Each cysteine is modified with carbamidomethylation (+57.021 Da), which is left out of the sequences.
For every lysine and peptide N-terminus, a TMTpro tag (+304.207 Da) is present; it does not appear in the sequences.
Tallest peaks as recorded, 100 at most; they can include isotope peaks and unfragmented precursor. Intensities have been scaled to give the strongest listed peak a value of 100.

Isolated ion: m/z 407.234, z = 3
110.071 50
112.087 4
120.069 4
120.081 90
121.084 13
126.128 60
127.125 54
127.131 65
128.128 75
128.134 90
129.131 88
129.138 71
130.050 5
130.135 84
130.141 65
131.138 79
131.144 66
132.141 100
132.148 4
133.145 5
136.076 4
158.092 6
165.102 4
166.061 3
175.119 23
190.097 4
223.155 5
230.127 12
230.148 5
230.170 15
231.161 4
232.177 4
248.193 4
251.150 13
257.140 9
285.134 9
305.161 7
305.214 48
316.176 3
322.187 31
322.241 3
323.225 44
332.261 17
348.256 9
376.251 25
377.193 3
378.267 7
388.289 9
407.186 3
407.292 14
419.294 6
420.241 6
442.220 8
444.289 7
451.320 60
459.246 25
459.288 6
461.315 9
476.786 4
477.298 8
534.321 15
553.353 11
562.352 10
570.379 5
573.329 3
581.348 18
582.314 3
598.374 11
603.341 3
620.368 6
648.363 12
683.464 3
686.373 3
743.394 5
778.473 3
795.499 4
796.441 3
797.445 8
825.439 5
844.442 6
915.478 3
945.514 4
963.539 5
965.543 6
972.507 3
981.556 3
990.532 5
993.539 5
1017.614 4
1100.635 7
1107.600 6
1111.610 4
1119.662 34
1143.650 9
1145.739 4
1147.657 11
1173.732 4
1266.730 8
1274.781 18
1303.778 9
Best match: ATGNLHFR
Conf.: 99%
Formula: C48[13C]7H87N15[15N]2O14
Explained intensity: 71%
Bond coverage: 7 of 7
From protein: Ceramide synthase 5 (Cers5, Q9D6K9)
Location: 398-405
Organism: Mus musculus
Observed mass: 1218.680 Da
Order not fixed by the main ion series: none
Peaks accounted for: 132.141 reporter ion, 120.081 imm(F), 128.134 reporter ion, 129.131 reporter ion, 130.135 reporter ion, 131.138 reporter ion, 128.128 reporter ion, 129.138 reporter ion, 131.144 reporter ion, 127.131 reporter ion, 130.141 reporter ion, 126.128 reporter ion, 127.125 reporter ion, 110.071 imm(H), 305.214 cleaved tag, 322.187 y2, 459.246 y3, 376.251 b1, 175.119 y1, 534.321 b3, 121.084 imm(F) isotope, 230.127 y3²⁺, 648.363 b4, 348.256 a1, 477.298 b2, 442.220 y3-NH3, 305.161 y2-NH3, 459.288 b2-H2O, 158.092 y1-NH3, 844.442 y7, 620.368 a4, 133.145 reporter ion, 743.394 y6, 132.148 reporter ion, 112.087 imm(R-NH3), 686.373 y5

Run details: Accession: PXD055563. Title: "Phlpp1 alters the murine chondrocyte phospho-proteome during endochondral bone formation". The biological source of the sample is Mus musculus. Recorded for this sample: material: chondrocytes; extract: total protein (unenriched); fraction: 05. Enzymatic digestion was performed using trypsin. The instrument in this experiment was Orbitrap Fusion Lumos.